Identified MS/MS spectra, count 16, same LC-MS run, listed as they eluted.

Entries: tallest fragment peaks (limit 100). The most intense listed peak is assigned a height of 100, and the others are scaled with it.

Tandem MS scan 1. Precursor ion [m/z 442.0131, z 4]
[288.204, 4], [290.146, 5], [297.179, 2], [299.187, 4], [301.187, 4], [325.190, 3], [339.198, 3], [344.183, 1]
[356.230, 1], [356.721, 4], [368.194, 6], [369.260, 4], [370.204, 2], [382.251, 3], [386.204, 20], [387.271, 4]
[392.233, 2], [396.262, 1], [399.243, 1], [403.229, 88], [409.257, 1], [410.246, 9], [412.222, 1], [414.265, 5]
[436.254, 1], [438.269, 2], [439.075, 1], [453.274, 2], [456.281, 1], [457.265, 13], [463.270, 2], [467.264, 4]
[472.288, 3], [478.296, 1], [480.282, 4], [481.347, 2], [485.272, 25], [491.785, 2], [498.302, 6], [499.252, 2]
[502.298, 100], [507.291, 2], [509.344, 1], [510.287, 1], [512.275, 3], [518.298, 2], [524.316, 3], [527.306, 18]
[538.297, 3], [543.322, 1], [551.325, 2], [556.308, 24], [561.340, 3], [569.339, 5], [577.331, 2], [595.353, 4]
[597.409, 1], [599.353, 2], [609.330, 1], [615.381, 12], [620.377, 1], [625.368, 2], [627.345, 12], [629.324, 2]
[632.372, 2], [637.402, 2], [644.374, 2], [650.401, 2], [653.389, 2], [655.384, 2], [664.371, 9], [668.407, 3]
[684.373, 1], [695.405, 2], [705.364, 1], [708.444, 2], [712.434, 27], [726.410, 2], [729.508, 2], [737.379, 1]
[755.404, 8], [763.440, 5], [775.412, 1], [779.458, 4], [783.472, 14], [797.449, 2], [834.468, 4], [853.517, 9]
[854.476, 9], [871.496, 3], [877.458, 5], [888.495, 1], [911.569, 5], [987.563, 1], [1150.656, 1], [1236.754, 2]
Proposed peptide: AGKEVAAQVKAPLVLRD [very strong]
Explained intensity: 69%
Backbone bonds with an ion: 12 of 16
Protein match: Parkinson disease protein 7 homolog (Cadr_000013169, A0A5N4DDL3)
Position in protein: 207-223
Peak annotations:
290.15 y2
403.23 y3
502.30 y4
615.38 y5
712.43 y6
356.72 y6++
783.47 y7
911.57 y8
386.20 b4
485.27 b5
556.31 b6
627.35 b7
755.40 b8
854.48 b9
491.79 b10++
527.31 b11++
1150.66 b12
632.37 b13++
299.19 y5-H2O++
695.41 y6-NH3
561.34 y10-NH3++
368.19 b4-H2O
467.26 b5-H2O
538.30 b6-H2O
609.33 b7-H2O
518.30 b11-H2O++
599.35 a7
356.23 internal QVK
369.26 internal VLR
396.26 internal VKAP

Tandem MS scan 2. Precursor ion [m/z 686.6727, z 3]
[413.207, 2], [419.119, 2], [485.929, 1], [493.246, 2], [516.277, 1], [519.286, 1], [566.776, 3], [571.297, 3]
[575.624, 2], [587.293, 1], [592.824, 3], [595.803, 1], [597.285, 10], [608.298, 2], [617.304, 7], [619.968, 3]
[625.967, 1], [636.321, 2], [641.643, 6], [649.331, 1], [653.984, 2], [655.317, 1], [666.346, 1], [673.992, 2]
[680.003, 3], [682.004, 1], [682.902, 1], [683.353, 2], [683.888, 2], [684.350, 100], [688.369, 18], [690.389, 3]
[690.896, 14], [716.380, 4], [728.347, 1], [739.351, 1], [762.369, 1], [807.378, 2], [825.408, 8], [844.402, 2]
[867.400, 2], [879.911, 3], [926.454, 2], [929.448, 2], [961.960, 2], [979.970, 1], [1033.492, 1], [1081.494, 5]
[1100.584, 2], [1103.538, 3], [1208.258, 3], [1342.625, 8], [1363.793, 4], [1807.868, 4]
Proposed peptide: VTVAAHHPGDFTPSVHASLD [strong]
Explained intensity: 19%
Backbone bonds with an ion: 9 of 19
Peak annotations:
728.35 y7
825.41 y8
413.21 y8++
926.45 y9
1342.63 y13
844.40 y16++
879.91 y17++
929.45 y18++
619.97 y18+++
979.97 y19++
716.38 b7
493.25 b10++
566.78 b11++
617.30 b12++
608.30 b12-H2O++

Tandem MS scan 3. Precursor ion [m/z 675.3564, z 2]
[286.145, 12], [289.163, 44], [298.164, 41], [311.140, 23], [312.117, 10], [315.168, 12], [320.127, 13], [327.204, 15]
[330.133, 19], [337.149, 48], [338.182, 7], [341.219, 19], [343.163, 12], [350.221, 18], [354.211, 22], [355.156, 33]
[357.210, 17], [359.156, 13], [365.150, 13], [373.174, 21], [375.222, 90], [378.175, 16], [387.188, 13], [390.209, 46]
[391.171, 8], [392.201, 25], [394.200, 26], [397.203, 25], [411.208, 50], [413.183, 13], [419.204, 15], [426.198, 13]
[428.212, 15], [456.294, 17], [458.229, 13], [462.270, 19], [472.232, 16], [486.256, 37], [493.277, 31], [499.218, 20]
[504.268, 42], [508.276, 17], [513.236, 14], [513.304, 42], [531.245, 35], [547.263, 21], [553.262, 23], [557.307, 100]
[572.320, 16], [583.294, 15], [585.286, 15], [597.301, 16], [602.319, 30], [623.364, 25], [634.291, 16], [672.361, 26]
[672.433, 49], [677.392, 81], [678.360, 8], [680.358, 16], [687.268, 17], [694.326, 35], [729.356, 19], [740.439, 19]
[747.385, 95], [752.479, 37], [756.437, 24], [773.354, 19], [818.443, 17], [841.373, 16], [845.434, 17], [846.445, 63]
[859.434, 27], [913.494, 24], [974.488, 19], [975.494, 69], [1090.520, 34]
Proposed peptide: FDRGASIVEDKL [very strong]
Explained intensity: 27%
Backbone bonds with an ion: 7 of 11
Protein match: Glutamate dehydrogenase 1, mitochondrial (Cadr_000009000, A0A5N4DJ91)
Position in protein: 6-17
Peak annotations:
375.22 y3
504.27 y4
419.20 b3
547.26 b5
634.29 b6
747.39 b7
846.45 b8
975.49 b9
1090.52 b10
357.21 y3-H2O
486.26 y4-H2O
913.49 y9-H2O
729.36 b7-H2O
373.17 internal EDK

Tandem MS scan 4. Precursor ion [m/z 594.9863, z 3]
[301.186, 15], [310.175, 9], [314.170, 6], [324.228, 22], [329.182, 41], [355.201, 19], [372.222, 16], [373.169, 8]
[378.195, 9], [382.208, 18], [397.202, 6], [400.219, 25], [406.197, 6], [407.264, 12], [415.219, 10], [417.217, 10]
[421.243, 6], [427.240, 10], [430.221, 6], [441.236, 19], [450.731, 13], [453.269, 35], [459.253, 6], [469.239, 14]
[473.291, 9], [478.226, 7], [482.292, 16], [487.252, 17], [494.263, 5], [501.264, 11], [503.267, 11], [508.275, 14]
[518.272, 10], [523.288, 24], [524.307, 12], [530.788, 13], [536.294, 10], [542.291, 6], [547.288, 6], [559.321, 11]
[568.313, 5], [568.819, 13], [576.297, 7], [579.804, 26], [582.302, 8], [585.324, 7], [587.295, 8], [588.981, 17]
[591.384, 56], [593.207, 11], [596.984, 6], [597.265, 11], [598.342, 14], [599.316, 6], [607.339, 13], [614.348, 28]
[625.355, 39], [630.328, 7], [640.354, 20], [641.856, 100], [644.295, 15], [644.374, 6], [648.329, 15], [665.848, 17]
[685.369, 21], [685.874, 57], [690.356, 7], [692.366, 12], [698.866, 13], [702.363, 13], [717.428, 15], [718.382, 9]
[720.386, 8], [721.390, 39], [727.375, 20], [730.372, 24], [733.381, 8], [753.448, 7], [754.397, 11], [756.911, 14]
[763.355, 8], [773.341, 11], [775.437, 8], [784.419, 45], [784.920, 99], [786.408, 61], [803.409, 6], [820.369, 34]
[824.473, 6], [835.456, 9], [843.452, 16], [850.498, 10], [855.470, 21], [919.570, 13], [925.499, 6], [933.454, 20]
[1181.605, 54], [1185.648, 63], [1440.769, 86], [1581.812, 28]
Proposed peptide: PLLEATPKLGDEKDVSA [very strong]
Explained intensity: 22%
Backbone bonds with an ion: 10 of 16
Protein match: Hsp90 co-chaperone Cdc37 (Cadr_000025367, A0A5N4CL99)
Position in protein: 364-380
Peak annotations:
648.33 y6
763.36 y7
820.37 y8
933.45 y9
579.80 y11++
630.33 y12++
665.85 y13++
730.37 y14++
843.45 y16++
324.23 b3
453.27 b4
524.31 b5
625.36 b6
850.50 b8
482.29 b9++
568.31 b11++
754.40 b14++
373.17 y4-H2O
501.26 y5-H2O
607.34 b6-H2O
473.29 b9-H2O++
559.32 b11-H2O++
588.98 p-H2O+++
314.17 internal LEA
415.22 internal LEAT

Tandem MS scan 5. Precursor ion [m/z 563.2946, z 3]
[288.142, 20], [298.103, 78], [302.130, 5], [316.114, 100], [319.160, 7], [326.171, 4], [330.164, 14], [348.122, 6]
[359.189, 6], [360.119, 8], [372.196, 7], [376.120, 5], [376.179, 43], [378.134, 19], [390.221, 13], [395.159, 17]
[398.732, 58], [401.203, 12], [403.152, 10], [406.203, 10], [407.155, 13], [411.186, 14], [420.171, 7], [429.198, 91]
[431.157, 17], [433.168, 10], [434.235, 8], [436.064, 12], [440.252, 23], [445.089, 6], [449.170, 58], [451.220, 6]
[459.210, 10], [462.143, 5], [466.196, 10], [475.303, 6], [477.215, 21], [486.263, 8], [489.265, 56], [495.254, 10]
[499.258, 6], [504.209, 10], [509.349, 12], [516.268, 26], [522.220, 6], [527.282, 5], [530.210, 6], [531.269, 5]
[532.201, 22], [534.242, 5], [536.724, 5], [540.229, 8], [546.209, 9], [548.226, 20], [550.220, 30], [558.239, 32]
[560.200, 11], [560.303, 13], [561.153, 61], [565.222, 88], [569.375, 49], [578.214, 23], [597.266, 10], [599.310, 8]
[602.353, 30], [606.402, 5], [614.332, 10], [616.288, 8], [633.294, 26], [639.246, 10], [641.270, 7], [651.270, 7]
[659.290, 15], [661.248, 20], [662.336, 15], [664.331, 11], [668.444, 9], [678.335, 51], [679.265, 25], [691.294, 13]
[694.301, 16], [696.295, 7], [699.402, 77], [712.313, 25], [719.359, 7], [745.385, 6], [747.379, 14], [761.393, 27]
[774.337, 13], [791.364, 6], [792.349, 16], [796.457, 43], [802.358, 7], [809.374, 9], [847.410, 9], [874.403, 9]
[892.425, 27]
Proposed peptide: PMFTGKTEPPILGKGD [very strong]
Explained intensity: 23%
Backbone bonds with an ion: 9 of 15
Protein match: G protein-regulated inducer of neurite outgrowth 1 (Cadr_000025805, A0A5N4CLY9)
Position in protein: 348-363
Peak annotations:
319.16 y3
376.18 y4
489.27 y5
602.35 y6
699.40 y7
796.46 y8
398.73 y8++
477.22 b4
534.24 b5
662.34 b6
892.43 b8
302.13 y3-NH3
390.22 y8-NH3++
459.21 b4-H2O
745.39 b7-H2O
874.40 b8-H2O
606.40 internal PPILGK

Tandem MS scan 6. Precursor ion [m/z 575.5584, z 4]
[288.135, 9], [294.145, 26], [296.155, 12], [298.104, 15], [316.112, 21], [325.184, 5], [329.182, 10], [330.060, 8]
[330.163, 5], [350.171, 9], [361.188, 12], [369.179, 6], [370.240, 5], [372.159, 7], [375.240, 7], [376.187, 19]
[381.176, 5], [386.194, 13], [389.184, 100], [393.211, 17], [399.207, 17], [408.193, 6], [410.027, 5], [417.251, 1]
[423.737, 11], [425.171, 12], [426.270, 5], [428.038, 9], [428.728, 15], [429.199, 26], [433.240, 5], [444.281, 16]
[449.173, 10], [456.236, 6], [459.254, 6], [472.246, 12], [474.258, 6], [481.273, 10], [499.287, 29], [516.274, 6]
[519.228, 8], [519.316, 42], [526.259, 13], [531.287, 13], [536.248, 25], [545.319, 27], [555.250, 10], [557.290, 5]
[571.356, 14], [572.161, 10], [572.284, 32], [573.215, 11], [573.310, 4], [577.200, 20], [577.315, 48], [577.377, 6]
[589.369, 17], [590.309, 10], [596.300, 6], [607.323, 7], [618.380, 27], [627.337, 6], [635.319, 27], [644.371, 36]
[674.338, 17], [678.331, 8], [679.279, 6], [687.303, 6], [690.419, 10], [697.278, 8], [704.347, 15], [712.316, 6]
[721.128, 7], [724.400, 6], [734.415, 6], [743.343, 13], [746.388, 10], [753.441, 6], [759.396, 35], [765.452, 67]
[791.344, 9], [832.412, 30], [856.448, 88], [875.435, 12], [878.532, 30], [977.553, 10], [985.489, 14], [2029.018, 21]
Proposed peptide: ASFQRNQLLQKEPDLRLEN [very strong]
Explained intensity: 27%
Backbone bonds with an ion: 9 of 18
Protein match: Secretogranin-2 (Cadr_000007419, A0A5N4E709)
Position in protein: 28-46
Peak annotations:
531.29 y4
644.37 y5
759.40 y6
856.45 y7
428.73 y7++
985.49 y8
557.29 y9++
734.42 y12++
590.31 b5
704.35 b6
832.41 b7
627.34 y5-NH3
288.14 b3-H2O
572.28 b5-H2O
408.19 b7-NH3++
399.21 internal QRN
499.29 internal LQKE
724.40 internal PDLRLE

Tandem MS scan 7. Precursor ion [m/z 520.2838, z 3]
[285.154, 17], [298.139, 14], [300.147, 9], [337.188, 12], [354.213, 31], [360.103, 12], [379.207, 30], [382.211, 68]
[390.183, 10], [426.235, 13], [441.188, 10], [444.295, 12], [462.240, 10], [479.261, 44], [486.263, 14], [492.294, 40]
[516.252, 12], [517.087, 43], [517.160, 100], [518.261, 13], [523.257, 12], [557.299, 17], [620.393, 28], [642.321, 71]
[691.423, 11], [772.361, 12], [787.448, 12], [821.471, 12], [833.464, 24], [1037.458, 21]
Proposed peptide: PQGVPYPEAKIGRF [very strong]
Explained intensity: 51%
Backbone bonds with an ion: 7 of 13
Protein match: Heat shock protein 105 kDa (Cadr_000012535, A0A5N4D9W0)
Position in protein: 449-462
Peak annotations:
379.21 y3
492.29 y4
620.39 y5
691.42 y6
382.21 b4
479.26 b5
642.32 b6
462.24 b5-NH3
354.21 a4
285.15 internal QGV
298.14 internal PEA
426.24 internal PEAK

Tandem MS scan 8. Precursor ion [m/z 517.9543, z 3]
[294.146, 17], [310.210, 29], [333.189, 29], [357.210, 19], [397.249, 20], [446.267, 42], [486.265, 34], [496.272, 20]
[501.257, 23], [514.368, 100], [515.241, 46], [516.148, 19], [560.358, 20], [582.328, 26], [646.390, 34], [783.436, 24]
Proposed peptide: PVISLSGDHSIIGRT [strong]
Explained intensity: 36%
Backbone bonds with an ion: 6 of 14
Peak annotations:
333.19 y3
446.27 y4
646.39 y6
783.44 y7
310.21 b3
397.25 b4

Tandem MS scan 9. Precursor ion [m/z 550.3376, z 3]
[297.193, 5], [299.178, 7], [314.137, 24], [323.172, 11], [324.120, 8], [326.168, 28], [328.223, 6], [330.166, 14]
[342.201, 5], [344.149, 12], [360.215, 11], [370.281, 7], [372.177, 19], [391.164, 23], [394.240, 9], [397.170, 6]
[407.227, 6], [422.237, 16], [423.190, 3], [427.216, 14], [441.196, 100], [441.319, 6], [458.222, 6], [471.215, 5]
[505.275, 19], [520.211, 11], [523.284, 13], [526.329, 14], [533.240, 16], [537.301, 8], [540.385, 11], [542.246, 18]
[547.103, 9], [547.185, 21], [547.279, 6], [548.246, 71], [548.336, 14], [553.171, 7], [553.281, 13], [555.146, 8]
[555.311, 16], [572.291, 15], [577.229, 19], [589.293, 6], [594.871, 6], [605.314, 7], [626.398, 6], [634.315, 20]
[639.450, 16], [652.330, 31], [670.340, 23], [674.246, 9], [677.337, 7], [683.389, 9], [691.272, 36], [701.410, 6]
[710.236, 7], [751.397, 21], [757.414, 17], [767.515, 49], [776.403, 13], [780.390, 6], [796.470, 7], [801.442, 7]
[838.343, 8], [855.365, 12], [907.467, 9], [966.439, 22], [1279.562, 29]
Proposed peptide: LKKAVVQPPQVTEVL [strong]
Explained intensity: 11%
Backbone bonds with an ion: 7 of 14
Protein match: MAP7 domain-containing protein 1 (Cadr_000013642, A0A5N4DBQ4)
Position in protein: 463-477
Peak annotations:
360.22 y3
370.28 b3
441.32 b4
540.39 b5
639.45 b6
767.52 b7
594.87 b11++
342.20 y3-H2O
701.41 b13-NH3++

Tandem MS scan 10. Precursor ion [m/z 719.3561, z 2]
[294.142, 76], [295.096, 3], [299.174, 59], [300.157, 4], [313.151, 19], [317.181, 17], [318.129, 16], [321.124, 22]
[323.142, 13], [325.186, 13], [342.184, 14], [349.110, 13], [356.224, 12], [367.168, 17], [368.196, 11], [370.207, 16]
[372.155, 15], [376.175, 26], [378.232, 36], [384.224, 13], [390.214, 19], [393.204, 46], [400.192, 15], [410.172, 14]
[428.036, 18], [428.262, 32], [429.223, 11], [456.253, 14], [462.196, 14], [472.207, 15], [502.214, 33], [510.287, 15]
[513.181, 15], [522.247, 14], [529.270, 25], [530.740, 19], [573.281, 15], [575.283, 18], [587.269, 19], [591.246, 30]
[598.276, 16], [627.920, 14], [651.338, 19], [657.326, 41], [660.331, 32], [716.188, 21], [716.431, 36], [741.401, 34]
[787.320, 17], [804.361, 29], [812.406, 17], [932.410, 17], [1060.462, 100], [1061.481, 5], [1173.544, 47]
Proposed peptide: GLKEM(ox)DNAGQLVF [strong]
Explained intensity: 24%
Backbone bonds with an ion: 5 of 12
Protein match: Palmitoyl-protein thioesterase 1 (Cadr_000013713, A0A5N4DAU0)
Position in protein: 241-253
Peak annotations:
378.23 y3
575.28 b5
804.36 b7
932.41 b9
1060.46 b10
530.74 b10++
1173.54 b11
787.32 b7-NH3
370.21 internal AGQL

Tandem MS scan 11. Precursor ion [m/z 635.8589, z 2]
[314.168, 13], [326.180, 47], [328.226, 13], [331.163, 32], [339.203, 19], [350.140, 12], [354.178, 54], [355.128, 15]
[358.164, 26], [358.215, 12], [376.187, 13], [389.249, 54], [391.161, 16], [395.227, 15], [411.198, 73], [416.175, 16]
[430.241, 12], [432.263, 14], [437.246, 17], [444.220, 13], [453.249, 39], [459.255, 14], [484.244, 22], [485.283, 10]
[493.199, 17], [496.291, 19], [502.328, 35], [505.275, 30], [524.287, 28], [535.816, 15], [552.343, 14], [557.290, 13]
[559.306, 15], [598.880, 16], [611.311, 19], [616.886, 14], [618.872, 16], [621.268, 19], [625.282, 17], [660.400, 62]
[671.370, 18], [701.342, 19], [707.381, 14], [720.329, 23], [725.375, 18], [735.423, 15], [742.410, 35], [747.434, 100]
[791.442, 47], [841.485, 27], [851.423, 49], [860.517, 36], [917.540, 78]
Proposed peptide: AGGPAGLSSALLRT [strong]
Explained intensity: 43%
Backbone bonds with an ion: 6 of 13
Protein match: Succinate-semialdehyde dehydrogenase (Cadr_000022331, A0A5N4CRV5)
Position in protein: 34-47
Peak annotations:
389.25 y3
502.33 y4
660.40 y6
747.43 y7
860.52 y8
917.54 y9
354.18 b5
411.20 b6
524.29 b7
611.31 b8
326.18 a5
339.20 internal PAGL

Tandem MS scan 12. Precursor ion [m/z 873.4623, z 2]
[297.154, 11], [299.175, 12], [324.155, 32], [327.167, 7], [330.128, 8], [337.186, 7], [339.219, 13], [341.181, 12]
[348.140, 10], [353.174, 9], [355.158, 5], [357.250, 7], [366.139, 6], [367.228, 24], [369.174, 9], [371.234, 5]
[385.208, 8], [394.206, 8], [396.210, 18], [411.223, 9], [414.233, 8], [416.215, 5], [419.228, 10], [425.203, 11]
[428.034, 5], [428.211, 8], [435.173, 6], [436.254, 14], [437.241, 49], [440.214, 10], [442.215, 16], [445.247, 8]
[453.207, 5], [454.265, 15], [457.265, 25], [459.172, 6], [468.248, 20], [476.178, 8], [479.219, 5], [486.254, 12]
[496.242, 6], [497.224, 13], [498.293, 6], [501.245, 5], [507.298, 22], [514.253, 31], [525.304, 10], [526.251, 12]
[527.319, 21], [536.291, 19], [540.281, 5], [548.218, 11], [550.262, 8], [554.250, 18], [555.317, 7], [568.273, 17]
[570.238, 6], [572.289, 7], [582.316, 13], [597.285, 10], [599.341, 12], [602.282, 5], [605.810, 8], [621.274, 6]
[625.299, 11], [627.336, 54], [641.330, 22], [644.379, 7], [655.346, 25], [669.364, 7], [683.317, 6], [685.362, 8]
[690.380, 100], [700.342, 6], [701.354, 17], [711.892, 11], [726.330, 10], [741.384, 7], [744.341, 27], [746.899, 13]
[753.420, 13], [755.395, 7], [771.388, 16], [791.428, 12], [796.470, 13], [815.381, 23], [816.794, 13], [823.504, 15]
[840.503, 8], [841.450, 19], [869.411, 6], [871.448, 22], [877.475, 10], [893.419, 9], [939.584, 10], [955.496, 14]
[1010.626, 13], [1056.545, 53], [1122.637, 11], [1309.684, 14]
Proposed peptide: LAENGRLSNTPGVISAF [very strong]
Explained intensity: 31%
Backbone bonds with an ion: 9 of 16
Protein match: ATP synthase peripheral stalk subunit OSCP, mitochondrial (Cadr_000001117, A0A5N4EK84)
Position in protein: 105-121
Peak annotations:
324.16 y3
437.24 y4
690.38 y7
791.43 y8
428.21 b4
641.33 b6
841.45 b8
955.50 b9
1056.55 b10
605.81 b12++
1309.68 b13
655.35 b13++
711.89 b14++
755.40 b15++
419.23 y4-H2O
746.90 b15-NH3++
416.22 internal LSNT
454.27 internal PGVIS
525.30 internal PGVISA

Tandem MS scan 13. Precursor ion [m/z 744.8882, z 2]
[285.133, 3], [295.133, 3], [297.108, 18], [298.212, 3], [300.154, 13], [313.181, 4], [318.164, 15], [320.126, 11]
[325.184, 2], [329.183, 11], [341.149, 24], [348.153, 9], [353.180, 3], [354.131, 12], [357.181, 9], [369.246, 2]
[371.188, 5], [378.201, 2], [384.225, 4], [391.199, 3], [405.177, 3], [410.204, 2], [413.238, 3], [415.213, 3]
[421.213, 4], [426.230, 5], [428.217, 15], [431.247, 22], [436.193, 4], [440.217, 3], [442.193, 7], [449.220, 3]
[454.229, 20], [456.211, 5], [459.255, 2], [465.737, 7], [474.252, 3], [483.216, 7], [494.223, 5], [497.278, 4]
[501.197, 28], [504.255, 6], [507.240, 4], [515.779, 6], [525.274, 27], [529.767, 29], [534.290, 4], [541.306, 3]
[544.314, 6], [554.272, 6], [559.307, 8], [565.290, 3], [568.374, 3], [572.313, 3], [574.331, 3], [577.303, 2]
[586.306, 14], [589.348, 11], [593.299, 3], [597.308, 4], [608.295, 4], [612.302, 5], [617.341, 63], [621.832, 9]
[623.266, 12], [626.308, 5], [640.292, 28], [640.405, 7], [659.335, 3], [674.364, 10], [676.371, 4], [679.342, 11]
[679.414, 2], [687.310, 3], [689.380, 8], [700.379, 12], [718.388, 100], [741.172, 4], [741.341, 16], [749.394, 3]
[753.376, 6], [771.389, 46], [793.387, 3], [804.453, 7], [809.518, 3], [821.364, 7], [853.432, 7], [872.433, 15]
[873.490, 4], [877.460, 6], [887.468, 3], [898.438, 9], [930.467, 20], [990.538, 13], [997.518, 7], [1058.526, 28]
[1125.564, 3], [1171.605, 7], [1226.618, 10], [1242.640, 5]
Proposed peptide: PSRYITPDQLADL [very strong]
Explained intensity: 52%
Backbone bonds with an ion: 8 of 12
Protein match: Enolase (Cadr_000013178, A0A5N4DC45)
Position in protein: 277-289
Peak annotations:
318.16 y3
431.25 y4
559.31 y5
771.39 y7
872.43 y8
504.26 b4
617.34 b5
718.39 b6
930.47 b8
465.74 b8++
1058.53 b9
529.77 b9++
1171.61 b10
586.31 b10++
1242.64 b11
621.83 b11++
679.34 b12++
300.15 y3-H2O
413.24 y4-H2O
753.38 y7-H2O
700.38 b6-H2O
577.30 b10-H2O++
589.35 a5
378.20 internal YIT
442.19 internal TPDQ
454.23 internal PDQL
640.29 internal PDQLAD

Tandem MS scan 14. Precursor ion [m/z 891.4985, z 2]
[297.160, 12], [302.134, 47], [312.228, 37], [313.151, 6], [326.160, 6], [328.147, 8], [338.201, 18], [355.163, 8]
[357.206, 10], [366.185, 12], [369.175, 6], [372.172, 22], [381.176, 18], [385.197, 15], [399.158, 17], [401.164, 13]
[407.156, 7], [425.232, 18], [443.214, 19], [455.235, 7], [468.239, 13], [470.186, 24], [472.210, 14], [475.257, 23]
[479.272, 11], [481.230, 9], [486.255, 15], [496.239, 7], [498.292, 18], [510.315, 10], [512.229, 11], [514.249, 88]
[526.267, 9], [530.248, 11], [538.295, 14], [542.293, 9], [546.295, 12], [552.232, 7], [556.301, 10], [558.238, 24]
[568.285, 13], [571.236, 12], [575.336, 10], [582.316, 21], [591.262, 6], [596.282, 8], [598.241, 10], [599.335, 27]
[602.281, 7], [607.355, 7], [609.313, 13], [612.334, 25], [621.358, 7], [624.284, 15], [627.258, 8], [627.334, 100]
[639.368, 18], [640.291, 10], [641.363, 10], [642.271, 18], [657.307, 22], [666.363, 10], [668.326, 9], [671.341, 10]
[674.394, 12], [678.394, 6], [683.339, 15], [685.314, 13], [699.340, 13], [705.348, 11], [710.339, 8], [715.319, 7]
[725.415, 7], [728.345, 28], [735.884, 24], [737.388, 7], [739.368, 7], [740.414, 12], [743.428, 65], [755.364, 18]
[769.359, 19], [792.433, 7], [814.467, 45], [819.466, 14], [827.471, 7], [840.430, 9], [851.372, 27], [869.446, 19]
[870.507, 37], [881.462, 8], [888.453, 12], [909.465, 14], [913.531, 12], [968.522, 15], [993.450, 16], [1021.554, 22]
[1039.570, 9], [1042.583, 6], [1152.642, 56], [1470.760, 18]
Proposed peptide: VVLPTETEVAPAKDVTL [very strong]
Explained intensity: 25%
Backbone bonds with an ion: 8 of 16
Protein match: Microtubule-associated protein 4 (Cadr_000020284, A0A5N4D0H6)
Position in protein: 320-336
Peak annotations:
575.34 y5
743.43 y7
814.47 y8
913.53 y9
1042.58 y10
1470.76 y14
735.88 y14++
792.43 y15++
312.23 b3
639.37 b6
740.41 b7
869.45 b8
968.52 b9
1039.57 b10
725.42 y7-H2O
621.36 b6-H2O
1021.55 b10-H2O
328.15 internal PTE
558.24 internal PTETE
612.33 internal PAKDVT
657.31 internal PTETEV

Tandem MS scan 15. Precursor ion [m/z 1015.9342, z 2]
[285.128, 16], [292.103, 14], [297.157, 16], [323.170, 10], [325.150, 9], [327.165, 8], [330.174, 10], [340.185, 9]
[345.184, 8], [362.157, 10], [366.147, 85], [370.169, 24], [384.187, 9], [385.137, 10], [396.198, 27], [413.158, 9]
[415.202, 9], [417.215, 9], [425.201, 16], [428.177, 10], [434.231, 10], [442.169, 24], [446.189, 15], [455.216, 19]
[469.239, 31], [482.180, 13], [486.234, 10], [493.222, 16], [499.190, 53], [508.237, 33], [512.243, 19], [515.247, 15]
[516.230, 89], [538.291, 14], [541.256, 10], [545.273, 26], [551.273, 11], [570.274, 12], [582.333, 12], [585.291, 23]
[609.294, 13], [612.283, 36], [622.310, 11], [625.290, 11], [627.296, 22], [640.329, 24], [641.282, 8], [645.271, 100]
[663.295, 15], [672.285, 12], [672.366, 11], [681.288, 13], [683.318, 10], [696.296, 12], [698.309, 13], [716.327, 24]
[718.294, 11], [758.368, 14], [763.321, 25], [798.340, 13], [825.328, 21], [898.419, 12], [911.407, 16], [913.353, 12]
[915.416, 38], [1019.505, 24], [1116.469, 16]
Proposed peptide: PSSSSSYESGFPTGDHELF [strong]
Explained intensity: 10%
Backbone bonds with an ion: 5 of 18
Protein match: Protein lifeguard 2 (Cadr_000016870, A0A5N4DGW6)
Position in protein: 71-89
Peak annotations:
545.27 y4
915.42 y8
446.19 b5
696.30 b7
825.33 b8
1116.47 b11
428.18 b5-H2O

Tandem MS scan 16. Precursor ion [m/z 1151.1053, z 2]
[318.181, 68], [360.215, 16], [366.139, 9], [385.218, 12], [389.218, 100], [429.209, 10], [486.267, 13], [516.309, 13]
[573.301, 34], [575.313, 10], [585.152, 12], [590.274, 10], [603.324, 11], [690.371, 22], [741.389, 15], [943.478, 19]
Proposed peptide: AFVAPSPATTASPAKVDSSGVIDL [strong]
Explained intensity: 83%
Backbone bonds with an ion: 10 of 23
Protein match: Clathrin coat assembly protein AP180 (Cadr_000009975, A0A5N4DX53)
Position in protein: 381-404
Peak annotations:
360.22 y3
516.31 y5
603.32 y6
690.37 y7
318.18 b3
389.22 b4
486.27 b5
573.30 b6
741.39 b8
943.48 b10

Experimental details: Sample from Camelus dromedarius. Recorded for this sample: run type: fraction series; material: supraoptic nucleus; setting: winter; extract: aqueous 2,5-dihydroxybenzoic acid extract, C18 HPLC fraction. Digestion protocol: none (no protease). These spectra were measured on impact HD.